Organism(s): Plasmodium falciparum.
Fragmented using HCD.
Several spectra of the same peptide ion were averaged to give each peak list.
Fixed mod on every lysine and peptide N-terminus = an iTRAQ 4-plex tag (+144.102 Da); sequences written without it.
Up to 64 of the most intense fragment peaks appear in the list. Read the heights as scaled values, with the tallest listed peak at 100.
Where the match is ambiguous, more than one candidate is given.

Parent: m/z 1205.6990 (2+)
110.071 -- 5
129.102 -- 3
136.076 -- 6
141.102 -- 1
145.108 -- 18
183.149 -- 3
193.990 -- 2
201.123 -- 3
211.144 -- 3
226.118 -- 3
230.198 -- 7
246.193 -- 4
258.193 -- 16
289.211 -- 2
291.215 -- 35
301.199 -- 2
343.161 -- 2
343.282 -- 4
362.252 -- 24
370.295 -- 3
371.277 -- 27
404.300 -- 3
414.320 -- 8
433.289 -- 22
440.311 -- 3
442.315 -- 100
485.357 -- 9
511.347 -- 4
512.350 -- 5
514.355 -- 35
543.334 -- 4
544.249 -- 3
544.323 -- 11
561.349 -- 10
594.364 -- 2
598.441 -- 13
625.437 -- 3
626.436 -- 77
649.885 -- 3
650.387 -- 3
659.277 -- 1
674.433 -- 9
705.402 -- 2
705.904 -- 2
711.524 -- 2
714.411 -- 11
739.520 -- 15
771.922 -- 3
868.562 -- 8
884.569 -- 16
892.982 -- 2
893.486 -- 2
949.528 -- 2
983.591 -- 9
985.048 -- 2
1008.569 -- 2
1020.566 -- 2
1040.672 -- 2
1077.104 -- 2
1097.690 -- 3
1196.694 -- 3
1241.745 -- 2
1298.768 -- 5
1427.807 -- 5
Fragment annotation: 291.215 y1, 362.252 y2, 433.289 y3, 561.349 y4, 674.433 y5, 884.569 y7, 1040.672 y8, 1097.690 y9, 1241.745 y11, 1298.768 y12, 649.885 y12^2, 1427.807 y13, 714.411 y13^2, 771.922 y14^2, 892.982 y16^2, 949.528 y17^2, 985.048 y18^2, 1020.566 y19^2, 1077.104 y20^2, 258.193 b1, 371.277 b2, 442.315 b3, 626.436 b5, 739.520 b6, 868.562 b7, 983.591 b8, 543.334 y4-18, 544.323 y4-17, 705.402 y13-18^2, 230.198 a1, 343.282 a2, 414.320 a3, 598.441 a5, 711.524 a6, 1196.694 prec-18^2, 183.149 internal PL-28, 211.144 internal PL, 594.364 internal PLLQAA, 145.108 tag ion, 650.387 y12^2 isotope, 705.904 y13-18^2 isotope, 893.486 y16^2 isotope
Plausible peptides:
* LLAALLEDEGGSGRPLLQAAK: 0.99
Mods: only the fixed ones; Monoisotopic mass: 2409.3835 Da; Share of listed intensity explained: 83%